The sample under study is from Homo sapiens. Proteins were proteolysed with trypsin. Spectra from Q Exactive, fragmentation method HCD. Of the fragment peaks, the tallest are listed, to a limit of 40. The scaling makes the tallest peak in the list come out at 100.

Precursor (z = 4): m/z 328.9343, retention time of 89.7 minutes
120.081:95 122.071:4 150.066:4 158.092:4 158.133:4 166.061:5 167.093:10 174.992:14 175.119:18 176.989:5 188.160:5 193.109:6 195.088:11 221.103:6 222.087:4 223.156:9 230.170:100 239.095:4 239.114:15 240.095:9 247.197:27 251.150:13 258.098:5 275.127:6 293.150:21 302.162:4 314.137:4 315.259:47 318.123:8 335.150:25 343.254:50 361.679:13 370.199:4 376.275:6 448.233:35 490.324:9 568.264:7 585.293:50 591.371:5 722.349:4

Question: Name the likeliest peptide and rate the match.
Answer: (tmt)-IFTHHLC(cam)R
Certainty: 99%

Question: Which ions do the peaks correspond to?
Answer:
| m/z | ion |
|---|---|
| 230.170 | whole tag |
| 120.081 | immonium F |
| 585.293 | y4 |
| 343.254 | b1 |
| 315.259 | a1 |
| 448.233 | y3 |
| 335.150 | y2 |
| 293.150 | y4++ |
| 175.119 | y1 |
| 239.114 | int(TH) |
| 361.679 | y5++ |
| 251.150 | int(HL) |
| 490.324 | b2 |
| 223.156 | int(HL-CO) |
| 318.123 | y2-NH3 |
| 568.264 | y4-NH3 |
| 221.103 | int(TH-H2O) |
| 275.127 | int(HH) |
| 591.371 | b3 |
| 158.092 | y1-NH3 |
| 722.349 | y5 |

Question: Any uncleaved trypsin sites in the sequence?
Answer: None were missed.